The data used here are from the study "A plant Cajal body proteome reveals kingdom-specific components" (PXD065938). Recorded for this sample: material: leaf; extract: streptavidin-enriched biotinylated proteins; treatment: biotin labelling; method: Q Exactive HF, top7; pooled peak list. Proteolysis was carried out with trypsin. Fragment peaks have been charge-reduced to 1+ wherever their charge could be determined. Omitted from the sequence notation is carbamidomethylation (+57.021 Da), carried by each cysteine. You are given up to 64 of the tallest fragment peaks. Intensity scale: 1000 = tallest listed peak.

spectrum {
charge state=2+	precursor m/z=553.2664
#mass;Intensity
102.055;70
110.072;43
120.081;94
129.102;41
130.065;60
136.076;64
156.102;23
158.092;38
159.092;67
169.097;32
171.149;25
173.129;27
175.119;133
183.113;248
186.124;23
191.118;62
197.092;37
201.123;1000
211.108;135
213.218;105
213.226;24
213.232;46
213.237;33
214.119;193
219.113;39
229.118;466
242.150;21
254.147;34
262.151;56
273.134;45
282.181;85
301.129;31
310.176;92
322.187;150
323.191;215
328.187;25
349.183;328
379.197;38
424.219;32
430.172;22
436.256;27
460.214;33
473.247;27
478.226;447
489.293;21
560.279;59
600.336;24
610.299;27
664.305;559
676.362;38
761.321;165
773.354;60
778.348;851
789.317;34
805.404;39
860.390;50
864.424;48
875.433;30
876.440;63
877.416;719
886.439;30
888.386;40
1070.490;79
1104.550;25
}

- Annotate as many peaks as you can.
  [(175.119, "y1"), (262.151, "y2"), (349.183, "y3"), (478.226, "y4"), (664.305, "y5"), (778.348, "y6"), (877.416, "y7"), (229.118, "b2"), (328.187, "b3"), (158.092, "y1-NH3"), (460.214, "y4-H2O"), (761.321, "y6-NH3"), (860.390, "y7-NH3"), (211.108, "b2-H2O"), (310.176, "b3-H2O"), (424.219, "b4-H2O"), (610.299, "b5-H2O"), (102.055, "a1"), (201.123, "a2"), (186.124, "int(VN-CO)"), (214.119, "int(VN)"), (273.134, "int(NW-CO)"), (301.129, "int(NW)"), (430.172, "int(NWE)"), (159.092, "W immonium")]

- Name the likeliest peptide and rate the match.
  EVVNWESSR
Match probability: 0.99

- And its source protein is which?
  Acetyl-CoA carboxylase 1-like isoform X1 (LOC104245666, A0A1U7Y923, Nicotiana sylvestris), residues 2178 to 2186; it is shared, with other genes numbering 2.